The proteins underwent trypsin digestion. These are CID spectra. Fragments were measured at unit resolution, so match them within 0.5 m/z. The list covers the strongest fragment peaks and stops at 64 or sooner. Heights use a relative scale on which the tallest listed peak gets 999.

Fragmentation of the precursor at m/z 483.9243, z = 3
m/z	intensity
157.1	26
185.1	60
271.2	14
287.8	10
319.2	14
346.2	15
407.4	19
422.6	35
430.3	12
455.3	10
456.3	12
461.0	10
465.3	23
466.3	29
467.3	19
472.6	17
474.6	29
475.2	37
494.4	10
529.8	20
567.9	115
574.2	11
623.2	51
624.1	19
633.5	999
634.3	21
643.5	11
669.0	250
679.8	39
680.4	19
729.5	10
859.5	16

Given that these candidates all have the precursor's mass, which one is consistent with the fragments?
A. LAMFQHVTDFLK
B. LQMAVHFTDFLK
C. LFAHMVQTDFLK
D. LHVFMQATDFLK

Which one? A, LAMFQHVTDFLK. Counting the matched b and y ions gives 9 for A, 4 for B, 3 for C and 3 for D.

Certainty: confident
Ion assignments: 157.1 a2, 185.1 b2, 422.6 y10³⁺, 567.9 y9²⁺, 623.2 y5, 624.1 y5 M+1, 633.5 y10²⁺, 669.0 y11²⁺